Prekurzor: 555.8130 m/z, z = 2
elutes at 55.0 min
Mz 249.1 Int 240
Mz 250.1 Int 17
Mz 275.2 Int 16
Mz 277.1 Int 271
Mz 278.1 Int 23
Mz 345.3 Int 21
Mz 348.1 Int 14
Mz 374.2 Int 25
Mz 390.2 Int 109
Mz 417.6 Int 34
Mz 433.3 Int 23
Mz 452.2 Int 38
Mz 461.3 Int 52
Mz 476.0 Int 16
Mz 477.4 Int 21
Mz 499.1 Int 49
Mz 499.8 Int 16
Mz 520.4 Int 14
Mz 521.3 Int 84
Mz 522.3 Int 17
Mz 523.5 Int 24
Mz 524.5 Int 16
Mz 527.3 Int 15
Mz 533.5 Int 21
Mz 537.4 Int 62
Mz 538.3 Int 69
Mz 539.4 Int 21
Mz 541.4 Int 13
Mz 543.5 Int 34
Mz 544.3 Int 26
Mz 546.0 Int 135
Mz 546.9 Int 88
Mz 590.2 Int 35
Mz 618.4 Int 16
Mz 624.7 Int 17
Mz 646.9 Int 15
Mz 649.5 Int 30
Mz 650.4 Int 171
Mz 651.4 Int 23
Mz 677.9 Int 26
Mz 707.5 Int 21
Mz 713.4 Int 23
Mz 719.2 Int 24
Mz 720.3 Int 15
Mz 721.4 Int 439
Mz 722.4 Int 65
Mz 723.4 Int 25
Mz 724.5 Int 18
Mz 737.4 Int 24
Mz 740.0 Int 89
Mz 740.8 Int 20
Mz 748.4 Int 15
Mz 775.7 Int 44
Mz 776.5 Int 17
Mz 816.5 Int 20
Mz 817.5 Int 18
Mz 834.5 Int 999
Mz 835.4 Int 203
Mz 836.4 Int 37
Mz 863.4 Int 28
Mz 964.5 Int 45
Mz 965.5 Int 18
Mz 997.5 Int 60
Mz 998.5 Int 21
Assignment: IYLAEFVQK
ID confidence: 0.99
Monoisotopic mass: 1109.6121 Da
Error: -0.6 ppm
Bonds covered: 8 of 8
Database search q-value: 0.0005
Neutral mass: 1109.611 Da
Residues the ladder does not order: none
Assigned peaks:
- a2, 249.1
- b2, 277.1
- y3, 374.2
- b3, 390.2
- b4, 461.3
- y4, 521.3
- y4 isotope, 522.3
- b5, 590.2
- y5, 650.4
- y5 isotope, 651.4
- y6, 721.4
- y6 isotope, 722.4
- b6, 737.4
- y7-H2O, 816.5
- y7, 834.5
- y7 isotope, 835.4
- b7, 836.4
- b8, 964.5
- b8 isotope, 965.5
- y8, 997.5
- y8 isotope, 998.5

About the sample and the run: Protein digestion was performed with trypsin. Setup: LTQ Orbitrap Velos, CID. The fragment scans are low resolution (about ±0.5 m/z).